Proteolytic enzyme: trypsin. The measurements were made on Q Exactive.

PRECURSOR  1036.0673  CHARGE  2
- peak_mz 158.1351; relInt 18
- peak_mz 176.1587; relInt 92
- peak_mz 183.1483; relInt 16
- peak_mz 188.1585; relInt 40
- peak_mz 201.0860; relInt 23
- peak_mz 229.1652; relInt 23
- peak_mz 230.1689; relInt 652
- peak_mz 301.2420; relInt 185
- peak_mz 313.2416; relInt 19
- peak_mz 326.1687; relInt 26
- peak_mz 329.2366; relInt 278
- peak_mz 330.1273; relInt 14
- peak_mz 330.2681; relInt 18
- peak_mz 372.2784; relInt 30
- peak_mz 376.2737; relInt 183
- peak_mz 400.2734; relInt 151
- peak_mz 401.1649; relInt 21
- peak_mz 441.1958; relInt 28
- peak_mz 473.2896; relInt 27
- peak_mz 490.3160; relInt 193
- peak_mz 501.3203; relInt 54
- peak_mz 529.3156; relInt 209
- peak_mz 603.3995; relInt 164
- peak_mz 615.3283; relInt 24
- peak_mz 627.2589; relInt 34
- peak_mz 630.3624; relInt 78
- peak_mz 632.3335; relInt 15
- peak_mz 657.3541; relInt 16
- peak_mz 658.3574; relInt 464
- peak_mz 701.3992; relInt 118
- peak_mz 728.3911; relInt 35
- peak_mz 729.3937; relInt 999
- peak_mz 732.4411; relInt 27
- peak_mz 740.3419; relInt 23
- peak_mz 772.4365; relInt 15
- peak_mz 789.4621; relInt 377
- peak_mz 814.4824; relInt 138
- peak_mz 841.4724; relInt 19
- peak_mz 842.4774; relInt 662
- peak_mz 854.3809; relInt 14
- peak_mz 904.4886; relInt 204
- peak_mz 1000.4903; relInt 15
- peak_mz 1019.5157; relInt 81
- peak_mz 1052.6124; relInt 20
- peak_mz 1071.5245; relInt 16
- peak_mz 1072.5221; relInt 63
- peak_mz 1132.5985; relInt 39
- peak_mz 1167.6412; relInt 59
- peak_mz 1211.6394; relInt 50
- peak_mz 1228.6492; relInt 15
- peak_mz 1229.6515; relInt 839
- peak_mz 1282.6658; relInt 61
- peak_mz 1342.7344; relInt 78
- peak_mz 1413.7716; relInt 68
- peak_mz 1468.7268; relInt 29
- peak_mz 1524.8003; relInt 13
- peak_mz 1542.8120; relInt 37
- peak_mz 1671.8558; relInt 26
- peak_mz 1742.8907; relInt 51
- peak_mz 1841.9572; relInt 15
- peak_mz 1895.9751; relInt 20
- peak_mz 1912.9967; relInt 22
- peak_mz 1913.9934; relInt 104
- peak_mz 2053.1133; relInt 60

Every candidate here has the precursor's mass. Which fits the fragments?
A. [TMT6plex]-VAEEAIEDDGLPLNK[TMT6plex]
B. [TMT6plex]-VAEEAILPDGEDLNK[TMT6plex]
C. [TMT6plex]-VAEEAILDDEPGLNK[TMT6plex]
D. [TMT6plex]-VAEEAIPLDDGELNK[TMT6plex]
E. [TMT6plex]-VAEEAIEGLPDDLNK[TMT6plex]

Final answer: D, [TMT6plex]-VAEEAIPLDDGELNK[TMT6plex]. The b and y ion matches total 17 for A, 21 for B, 17 for C, 25 for D and 17 for E.

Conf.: 0.99
Fragment ions:
b5 729.39
y9 1229.65
b6 842.48
cleaved tag 230.17
b4 658.36
y5 789.46
b1 329.24
b3 529.32
y6 904.49
y2 490.32
a1 301.24
y1 376.27
y3 603.40
b2 400.27
a6 814.48
a5 701.40
y7 1019.52
y10 1342.73
a4 630.36
y11 1413.77
b10 1282.67
b9 1167.64
a3 501.32
y14 1742.89
y9-H2O 1211.64
y8 1132.60
y12 1542.81
int PLDDGE 627.26
a2 372.28
b12 1468.73
int PLDD 441.20
y4 732.44
y2-NH3 473.29
y13 1671.86
int PLD 326.17
y9++ 615.33
int AE 201.09
int AEEA 401.16
b8 1052.61
y5-NH3 772.44
int AEE 330.13
y12-H2O 1524.80